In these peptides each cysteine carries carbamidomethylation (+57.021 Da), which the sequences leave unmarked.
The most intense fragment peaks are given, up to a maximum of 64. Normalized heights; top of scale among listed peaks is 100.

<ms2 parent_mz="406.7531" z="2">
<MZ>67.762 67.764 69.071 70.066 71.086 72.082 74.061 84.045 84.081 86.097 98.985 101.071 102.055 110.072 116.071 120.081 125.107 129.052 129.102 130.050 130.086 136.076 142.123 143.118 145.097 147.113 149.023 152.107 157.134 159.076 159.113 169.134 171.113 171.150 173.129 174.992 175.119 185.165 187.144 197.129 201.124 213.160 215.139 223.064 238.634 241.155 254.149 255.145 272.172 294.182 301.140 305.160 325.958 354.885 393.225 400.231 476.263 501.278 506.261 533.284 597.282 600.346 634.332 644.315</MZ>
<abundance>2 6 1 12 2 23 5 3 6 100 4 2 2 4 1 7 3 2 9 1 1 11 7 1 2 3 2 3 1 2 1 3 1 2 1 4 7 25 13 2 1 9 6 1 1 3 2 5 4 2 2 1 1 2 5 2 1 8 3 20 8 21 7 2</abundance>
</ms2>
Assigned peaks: y1 +R at 175.119; y2 +P at 272.172; y3 +Q at 400.231; y4 +T at 501.278; y5 +V at 600.346; b2 +IV at 213.160; y2-NH3 at 255.145; a2 at 185.165; internal VT-CO at 173.129; internal VT at 201.124; imm(P) at 70.066; imm(V) at 72.082; imm(T) at 74.061; imm(Q-NH3) at 84.045; imm(L/I) at 86.097; imm(Q) at 101.071
Candidates, best first: {"IVVTQPR": 0.95}
Mods: none | Monoisotopic mass: 811.4916 Da | Precursor mass error: +0.1 ppm | Intensity explained: 56% | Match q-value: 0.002 | Precursor neutral mass: 811.492 Da

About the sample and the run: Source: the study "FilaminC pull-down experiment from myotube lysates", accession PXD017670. Species listed for the study: Homo sapiens and Mus musculus. Sample details: strain: C2 myotubes; material: myotube lysate pull-down eluate (gel band). The sample was digested using trypsin. The data come from Q Exactive. Multiply charged fragments may be listed at their singly charged m/z, since the data were charge-deconvoluted.